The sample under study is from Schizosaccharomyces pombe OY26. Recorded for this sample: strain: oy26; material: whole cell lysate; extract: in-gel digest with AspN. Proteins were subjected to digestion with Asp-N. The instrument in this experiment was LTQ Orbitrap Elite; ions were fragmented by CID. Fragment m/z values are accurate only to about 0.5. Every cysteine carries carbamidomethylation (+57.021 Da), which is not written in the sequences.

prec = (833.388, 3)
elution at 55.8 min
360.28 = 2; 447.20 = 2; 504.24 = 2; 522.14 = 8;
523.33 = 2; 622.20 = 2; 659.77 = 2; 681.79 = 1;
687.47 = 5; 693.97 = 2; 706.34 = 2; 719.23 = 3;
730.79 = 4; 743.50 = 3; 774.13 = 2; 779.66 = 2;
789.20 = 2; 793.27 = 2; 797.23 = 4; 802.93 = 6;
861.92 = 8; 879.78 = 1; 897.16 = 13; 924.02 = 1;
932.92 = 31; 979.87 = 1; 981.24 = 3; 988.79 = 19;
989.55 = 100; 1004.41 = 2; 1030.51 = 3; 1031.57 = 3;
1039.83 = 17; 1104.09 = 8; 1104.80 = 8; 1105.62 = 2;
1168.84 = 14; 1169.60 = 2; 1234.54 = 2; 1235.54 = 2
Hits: {"AFNESQKQATETKEEAAITEESG": 0.90}
PTMs: none
Molecular formula: C103H164N28O44
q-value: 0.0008
Source protein: Nascent polypeptide-associated complex subunit alpha (egd2, P87147)
Protein positions: 87-109
Taxon: Schizosaccharomyces pombe
Peptide ends: one end was not made by the enzyme
Order not shown by the fragments: A1-A9, T10-E11, T12-E14, E15-A16, S22-G23
Ions assigned: b17 2+ = 932.92, b18 2+ = 988.79, b19 2+ = 1039.83, b21 2+ = 1168.84, b16 2+ = 897.16, y5 = 522.14, b20 2+ = 1104.09, b14 2+ = 797.23, b19-H2O 2+ = 1030.51, y7 = 706.34, b9 = 1004.41, y5-H2O = 504.24, b11 = 1234.54, y5 isotope = 523.33